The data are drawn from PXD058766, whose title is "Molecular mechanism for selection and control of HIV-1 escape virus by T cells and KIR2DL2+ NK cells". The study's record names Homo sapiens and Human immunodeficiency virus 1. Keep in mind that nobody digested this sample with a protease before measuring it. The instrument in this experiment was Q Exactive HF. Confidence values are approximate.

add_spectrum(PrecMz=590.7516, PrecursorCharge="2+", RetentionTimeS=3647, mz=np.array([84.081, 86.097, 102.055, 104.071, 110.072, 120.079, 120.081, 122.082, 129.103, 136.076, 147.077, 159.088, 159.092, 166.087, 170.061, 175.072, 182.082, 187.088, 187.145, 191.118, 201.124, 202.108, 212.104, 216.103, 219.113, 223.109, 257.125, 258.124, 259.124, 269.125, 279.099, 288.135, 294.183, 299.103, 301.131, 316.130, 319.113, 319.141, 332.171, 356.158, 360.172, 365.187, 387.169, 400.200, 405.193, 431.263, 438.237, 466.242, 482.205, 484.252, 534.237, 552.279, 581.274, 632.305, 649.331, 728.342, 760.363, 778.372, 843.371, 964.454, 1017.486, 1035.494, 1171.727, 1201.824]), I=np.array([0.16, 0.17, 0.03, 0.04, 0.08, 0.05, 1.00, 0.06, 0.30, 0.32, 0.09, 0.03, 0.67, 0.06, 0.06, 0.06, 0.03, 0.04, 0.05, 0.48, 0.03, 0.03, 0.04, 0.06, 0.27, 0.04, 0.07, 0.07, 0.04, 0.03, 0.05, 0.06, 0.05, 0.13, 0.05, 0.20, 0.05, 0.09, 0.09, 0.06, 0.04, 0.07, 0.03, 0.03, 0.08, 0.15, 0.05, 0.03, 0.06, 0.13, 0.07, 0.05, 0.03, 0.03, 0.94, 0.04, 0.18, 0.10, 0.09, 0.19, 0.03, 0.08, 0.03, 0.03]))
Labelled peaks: 110.07 = imm(H), 120.08 = imm(F), 136.08 = imm(Y), 147.08 = a2, 175.07 = b2, 182.08 = y1, 301.13 = y2-H2O, 319.14 = y2, 400.20 = internal-VYH, 482.21 = y3, 581.27 = y4, 728.34 = y5, 843.37 = y6
Rank 1: SSYDFVYHY (99%)
Chemical formula: C57H69N11O17
Theoretical neutral mass: 1179.4873 Da
Precursor error: +1.1 ppm
Backbone bonds with an ion: 7 of 8
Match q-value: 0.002
Protein: Engulfment and cell motility protein 2 (ELMO2, Q96JJ3)
Stretches of unproven order: none